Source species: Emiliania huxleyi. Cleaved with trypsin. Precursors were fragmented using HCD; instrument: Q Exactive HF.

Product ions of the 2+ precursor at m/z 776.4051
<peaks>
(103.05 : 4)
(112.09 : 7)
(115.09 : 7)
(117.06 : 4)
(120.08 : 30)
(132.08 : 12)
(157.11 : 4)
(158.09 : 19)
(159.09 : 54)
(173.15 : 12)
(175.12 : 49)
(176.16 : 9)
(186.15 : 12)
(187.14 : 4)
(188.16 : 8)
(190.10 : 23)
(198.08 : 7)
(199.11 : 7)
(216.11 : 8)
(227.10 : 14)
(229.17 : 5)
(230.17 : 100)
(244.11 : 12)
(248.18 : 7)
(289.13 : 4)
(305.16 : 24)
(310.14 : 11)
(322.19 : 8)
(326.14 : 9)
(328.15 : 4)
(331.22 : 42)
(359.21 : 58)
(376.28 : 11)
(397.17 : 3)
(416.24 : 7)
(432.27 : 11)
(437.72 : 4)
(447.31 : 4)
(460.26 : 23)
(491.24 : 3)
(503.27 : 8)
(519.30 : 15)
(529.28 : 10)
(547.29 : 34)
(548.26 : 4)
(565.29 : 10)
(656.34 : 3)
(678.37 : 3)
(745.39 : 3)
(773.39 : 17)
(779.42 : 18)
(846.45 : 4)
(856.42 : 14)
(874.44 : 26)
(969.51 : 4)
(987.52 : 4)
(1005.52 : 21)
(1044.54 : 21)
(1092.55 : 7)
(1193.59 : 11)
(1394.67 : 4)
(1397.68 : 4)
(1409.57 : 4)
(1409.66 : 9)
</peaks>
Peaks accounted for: 112.09: immonium R-17, 120.08: immonium F, 157.11: y1-18, 158.09: y1-17, 159.09: immonium W, 175.12: y1, 199.11: int. PE-28, 216.11: int. GW-28, 227.10: int. PE, 230.17: whole tag, 244.11: int. GW, 305.16: y2-17, 310.14: int. PET-18, 322.19: y2, 328.15: int. PET, 331.22: a1, 359.21: b1, 432.27: a2, 460.26: b2, 491.24: y3-17, 519.30: a3, 529.28: b3-18, 547.29: b3, 548.26: y4-17, 565.29: y4, 678.37: y5, 745.39: a5, 773.39: b5, 779.42: y6, 846.45: a6, 856.42: b6-18, 874.44: b6, 969.51: b7-18, 987.52: b7, 1005.52: y8, 1044.54: b8, 1092.55: y9, 1193.59: y10
First choice: (tmt)-ETSPETIGWFR 99%
PTMs: a TMT 6/10/11-plex tag on the N-terminus | Chemical formula: C68[13C]4H107N16[15N]O21 | Calculated monoisotopic mass: 1550.7932 Da | Bond coverage: 9 of 10 | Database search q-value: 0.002 | Protein match: Light harvesting protein (Lhcf21_1, R1CGG7) | Measured neutral mass: 1550.796 Da | Stretches of unproven order: P4-E5